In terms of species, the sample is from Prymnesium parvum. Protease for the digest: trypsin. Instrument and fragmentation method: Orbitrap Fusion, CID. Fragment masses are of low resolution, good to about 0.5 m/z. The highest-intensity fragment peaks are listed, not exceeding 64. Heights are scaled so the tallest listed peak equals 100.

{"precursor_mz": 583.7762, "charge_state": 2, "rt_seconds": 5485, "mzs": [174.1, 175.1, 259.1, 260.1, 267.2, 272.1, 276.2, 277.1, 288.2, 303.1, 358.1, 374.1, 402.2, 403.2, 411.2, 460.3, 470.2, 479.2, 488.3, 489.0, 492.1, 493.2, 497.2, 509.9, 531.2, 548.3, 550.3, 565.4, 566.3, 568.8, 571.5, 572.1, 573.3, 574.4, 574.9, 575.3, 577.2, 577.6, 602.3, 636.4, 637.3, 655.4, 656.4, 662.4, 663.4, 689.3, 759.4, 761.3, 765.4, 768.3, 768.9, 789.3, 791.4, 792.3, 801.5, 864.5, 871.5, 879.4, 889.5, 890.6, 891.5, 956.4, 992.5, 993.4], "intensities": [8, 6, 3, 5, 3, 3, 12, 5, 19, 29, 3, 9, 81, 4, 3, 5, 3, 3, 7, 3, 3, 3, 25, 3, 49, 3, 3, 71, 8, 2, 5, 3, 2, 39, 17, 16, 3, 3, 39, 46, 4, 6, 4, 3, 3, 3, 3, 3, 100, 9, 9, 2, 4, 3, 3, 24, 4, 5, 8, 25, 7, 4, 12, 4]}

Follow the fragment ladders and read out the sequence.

The neutral mass calculated from the precursor m/z 583.7762 and charge 2+ is 1165.538 Da.

y ladder, read from the C-terminal end, beginning with water plus a proton (19.018):
y1 175.1: +156.1 = R
y2 288.2: +113.1 = L/I
y4 565.4: +277.2 = a mass that would fit N + Y
y5 636.4: +71.0 = A
y6 765.4: +129.0 = E
y7 864.5: +99.1 = V
What remains between the final y ion and the whole peptide (MH+)? 302.0 = a stretch that the mass alone does not identify

Starting from a proton (1.007), the b series reads from the N-terminus:
b(n) 174.1: +173.1 = a stretch that the mass alone does not identify
b(n) 303.1: +129.0 = E
b(n) 531.2: +228.1 = a mass that would fit D + L/I, or E + V, or M + P, or N + N
b(n) 602.3: +71.1 = A
b(n) 879.4: +277.1 = a mass that would fit N + Y
b(n) 992.5: +113.1 = L/I
Final b -> MH+ less water: 156.0 = R

What the steps support is (173.1 Da)EVEA(277.1 Da)LR; they leave the rest open. Read L as L or I.

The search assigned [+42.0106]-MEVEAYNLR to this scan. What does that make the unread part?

Gap 173.1 -> [+42.0106]-M (173.051)
Gap 277.1 -> YN (277.106)
Whole peptide: calculated 1165.544 Da, measured 1165.538.

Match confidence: 99%
Peak annotations: b1 = 174.1; y1 = 175.1; y2 = 288.2; b2 = 303.1; a3 = 374.1; b3 or y3 = 402.2; y8++ = 497.2; b4 = 531.2; y4-NH3 = 548.3; y4 = 565.4; y4 iso1 = 566.3; p-H2O++ = 574.4; b5 = 602.3; y5 = 636.4; y5 iso1 = 637.3; y6 = 765.4; y7 = 864.5; b7 = 879.4; b8 = 992.5